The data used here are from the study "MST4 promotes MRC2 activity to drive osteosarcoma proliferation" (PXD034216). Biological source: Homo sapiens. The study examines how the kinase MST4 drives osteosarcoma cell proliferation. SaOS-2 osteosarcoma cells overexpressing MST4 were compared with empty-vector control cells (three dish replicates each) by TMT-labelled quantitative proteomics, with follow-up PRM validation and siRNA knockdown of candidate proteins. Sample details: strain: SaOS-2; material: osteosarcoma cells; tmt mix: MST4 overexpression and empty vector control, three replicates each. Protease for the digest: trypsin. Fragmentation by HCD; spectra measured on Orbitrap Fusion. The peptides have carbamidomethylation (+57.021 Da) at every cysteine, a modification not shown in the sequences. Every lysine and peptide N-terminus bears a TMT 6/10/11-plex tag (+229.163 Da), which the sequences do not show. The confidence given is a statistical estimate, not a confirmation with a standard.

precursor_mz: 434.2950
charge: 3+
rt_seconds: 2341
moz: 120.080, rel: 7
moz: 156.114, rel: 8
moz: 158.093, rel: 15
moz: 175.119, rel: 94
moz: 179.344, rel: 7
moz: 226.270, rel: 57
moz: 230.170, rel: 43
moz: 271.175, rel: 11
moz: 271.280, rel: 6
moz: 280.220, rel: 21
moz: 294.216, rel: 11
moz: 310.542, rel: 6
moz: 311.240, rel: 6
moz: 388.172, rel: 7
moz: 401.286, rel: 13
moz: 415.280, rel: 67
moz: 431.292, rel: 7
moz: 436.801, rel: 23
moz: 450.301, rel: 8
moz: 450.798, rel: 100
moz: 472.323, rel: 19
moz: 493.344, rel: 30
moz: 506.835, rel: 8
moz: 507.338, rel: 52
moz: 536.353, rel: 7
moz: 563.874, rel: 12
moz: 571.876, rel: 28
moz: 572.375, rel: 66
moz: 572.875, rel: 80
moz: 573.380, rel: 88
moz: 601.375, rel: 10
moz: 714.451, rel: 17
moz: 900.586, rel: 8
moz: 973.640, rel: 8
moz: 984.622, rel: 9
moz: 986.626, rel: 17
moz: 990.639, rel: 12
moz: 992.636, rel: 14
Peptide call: KLEALIR (medium) or KEIALLR (very low)
The evidence is split between these peptides.
Measured neutral mass: 1299.863 Da
Peak annotations, taking the likeliest candidate:
  158.09 y1-NH3+
  175.12 y1+
  230.17 cleaved tag
  271.18 y2-NH3+
  294.22 b1++
  401.29 y3+
  415.28 b3++
  450.80 b4++
  472.32 y4+
  507.34 b5++
  563.87 b6++
  601.38 y5+
  714.45 y6+
  900.59 b4+